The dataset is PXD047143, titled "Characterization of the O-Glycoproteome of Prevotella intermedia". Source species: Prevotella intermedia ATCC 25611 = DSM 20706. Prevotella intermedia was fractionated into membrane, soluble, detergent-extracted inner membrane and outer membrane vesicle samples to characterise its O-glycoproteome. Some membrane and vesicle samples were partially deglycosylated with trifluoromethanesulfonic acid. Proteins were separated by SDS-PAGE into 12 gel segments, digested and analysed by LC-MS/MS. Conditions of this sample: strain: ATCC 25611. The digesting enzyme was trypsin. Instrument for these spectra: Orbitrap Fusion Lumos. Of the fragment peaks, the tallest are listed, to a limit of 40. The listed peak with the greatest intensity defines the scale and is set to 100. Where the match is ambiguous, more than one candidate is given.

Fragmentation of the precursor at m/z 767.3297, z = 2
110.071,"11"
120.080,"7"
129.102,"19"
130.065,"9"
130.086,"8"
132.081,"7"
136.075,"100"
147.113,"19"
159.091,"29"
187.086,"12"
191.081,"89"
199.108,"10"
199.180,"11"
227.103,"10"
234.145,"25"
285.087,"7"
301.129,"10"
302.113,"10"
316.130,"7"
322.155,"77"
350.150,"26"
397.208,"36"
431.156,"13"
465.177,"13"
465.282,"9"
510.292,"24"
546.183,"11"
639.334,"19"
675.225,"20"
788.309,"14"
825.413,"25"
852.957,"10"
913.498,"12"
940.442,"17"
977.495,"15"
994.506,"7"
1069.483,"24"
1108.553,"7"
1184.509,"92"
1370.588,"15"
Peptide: YWDEDWELYSK
Estimated confidence: confident
Other candidates: nothing close
Modifications: none
Monoisotopic mass: 1532.6460 Da
Precursor mass error: -0.7 ppm
Matched intensity: 69%
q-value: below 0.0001
Neutral mass: 1532.645 Da
Residues the ladder does not order: none
Annotated peaks:
* 147.113 = y1
* 234.145 = y2
* 397.208 = y3
* 510.292 = y4
* 639.334 = y5
* 825.413 = y6
* 940.442 = y7
* 1069.483 = y8
* 1184.509 = y9
* 1370.588 = y10
* 350.150 = b2
* 465.177 = b3
* 129.102 = y1-H2O
* 130.086 = y1-NH3
* 322.155 = a2
* 302.113 = internal WD
* 316.130 = internal WE
* 431.156 = internal WDE
* 546.183 = internal WDED
* 136.075 = immonium Y
* 159.091 = immonium W
Probably mixed in: IITHPNFNGNTLDNDIM[Oxidation]LIK, 3+, precursor 767.06. Ions: b4 465.282, y8 977.495, b9 994.506, b10 1108.553